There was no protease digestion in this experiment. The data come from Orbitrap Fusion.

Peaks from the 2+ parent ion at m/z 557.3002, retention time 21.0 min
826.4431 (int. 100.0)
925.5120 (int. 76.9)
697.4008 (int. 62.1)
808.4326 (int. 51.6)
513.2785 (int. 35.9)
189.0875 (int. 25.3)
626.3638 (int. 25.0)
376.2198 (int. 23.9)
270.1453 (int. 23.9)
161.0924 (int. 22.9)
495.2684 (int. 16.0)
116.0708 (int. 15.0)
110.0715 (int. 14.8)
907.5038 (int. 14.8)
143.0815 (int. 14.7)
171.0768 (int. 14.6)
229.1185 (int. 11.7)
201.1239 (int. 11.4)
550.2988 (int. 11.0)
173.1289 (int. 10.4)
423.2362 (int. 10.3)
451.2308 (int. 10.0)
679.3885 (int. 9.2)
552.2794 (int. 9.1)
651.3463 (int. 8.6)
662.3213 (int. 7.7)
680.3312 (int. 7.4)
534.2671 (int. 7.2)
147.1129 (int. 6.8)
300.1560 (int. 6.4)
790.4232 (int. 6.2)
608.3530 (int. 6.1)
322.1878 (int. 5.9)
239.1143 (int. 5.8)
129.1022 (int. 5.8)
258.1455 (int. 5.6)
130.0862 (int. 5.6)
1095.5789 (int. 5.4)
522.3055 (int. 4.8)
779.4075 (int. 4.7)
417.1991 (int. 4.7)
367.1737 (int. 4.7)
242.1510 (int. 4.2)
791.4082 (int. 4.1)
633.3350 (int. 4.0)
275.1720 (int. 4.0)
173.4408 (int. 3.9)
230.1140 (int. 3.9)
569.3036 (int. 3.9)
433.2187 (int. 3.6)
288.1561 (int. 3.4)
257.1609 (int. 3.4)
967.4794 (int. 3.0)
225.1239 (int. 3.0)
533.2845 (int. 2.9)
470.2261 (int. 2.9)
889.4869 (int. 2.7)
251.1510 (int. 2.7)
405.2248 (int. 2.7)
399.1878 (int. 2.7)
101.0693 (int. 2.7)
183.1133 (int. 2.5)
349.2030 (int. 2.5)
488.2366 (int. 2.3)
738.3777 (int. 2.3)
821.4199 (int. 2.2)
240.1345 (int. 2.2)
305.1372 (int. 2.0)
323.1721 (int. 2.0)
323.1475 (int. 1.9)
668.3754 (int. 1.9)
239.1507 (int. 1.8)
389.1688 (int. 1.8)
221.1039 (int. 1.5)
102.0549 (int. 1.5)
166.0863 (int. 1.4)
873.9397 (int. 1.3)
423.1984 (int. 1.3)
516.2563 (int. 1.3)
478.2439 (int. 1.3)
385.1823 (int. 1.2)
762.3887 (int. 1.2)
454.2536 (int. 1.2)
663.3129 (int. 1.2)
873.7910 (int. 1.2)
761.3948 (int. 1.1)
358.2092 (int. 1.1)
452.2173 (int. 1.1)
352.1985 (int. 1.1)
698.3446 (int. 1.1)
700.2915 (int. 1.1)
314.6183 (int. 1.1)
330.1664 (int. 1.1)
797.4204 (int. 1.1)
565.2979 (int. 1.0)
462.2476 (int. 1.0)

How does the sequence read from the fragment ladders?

The neutral mass is 1112.586 Da for the 2+ precursor at m/z 557.3002.

Reading the y ions from the C-terminus, with water plus a proton (19.018) as the start:
y1 147.1129: +128.0951 = K
y2 275.1720: +128.0591 = Q
y3 376.2198: +101.0478 = T
y4 513.2785: +137.0587 = H
y5 626.3638: +113.0853 = L/I
y6 697.4008: +71.0370 = A
y7 826.4431: +129.0423 = E
y8 925.5120: +99.0689 = V
Remaining mass between the last y ion and MH+: 188.08 = maybe G + M, or S + T; order not shown

From the N-terminus, the b series, with one proton (1.007) as its origin:
b2 189.0875: +188.0802 = maybe G + M, or S + T; order not shown
b3 288.1561: +99.0686 = V
b4 417.1991: +129.0430 = E
b5 488.2366: +71.0375 = A
b7 738.3777: +250.1411 = maybe H + L/I; order not shown
b9 967.4794: +229.1017 = maybe Q + T; order not shown
Step from the final b ion to the whole peptide (MH+ - H2O): 128.10 = K

So far the sequence reads <gap 188.0802>VEALHTQK, with masses in place of the unread parts. Any L could be I.

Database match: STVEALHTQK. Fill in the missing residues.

ST accounts for the 188.0802 gap (calc. 188.080).
Total: 1112.583 Da calculated, 1112.586 Da from the precursor.

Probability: 99%
Annotation: E immonium 102.0549; H immonium 110.0715; y1-H2O 129.1022; y1-NH3 130.0862; y1 147.1129; a2 161.0924; b2-H2O 171.0768; internal TV-CO 173.1289; internal TV-H2O 183.1133; b2 189.0875; internal TV 201.1239; internal HT-H2O 221.1039; internal VE 229.1185; internal TQ 230.1140; internal HT 239.1143; internal LH 251.1510; y2-H2O 257.1609; y2-NH3 258.1455; b3-H2O 270.1453; y2 275.1720; b3 288.1561; internal VEA 300.1560; internal ALH 322.1878; internal TVE 330.1664; y6^2+ 349.2030; internal LHT 352.1985; y3-H2O 358.2092; internal HTQ 367.1737; y3 376.2198; b4-H2O 399.1878; b4 417.1991; internal ALHT 423.2362; internal EALH 451.2308; y8-H2O^2+ 454.2536; b5-H2O 470.2261; b5 488.2366; y4-H2O 495.2684; y4 513.2785; y5-H2O 608.3530; y5 626.3638; y6-H2O 679.3885; y6 697.4008; b7 738.3777; y7-H2O 808.4326; b8-H2O 821.4199; y7 826.4431; y8-H2O 907.5038; y8 925.5120; b9 967.4794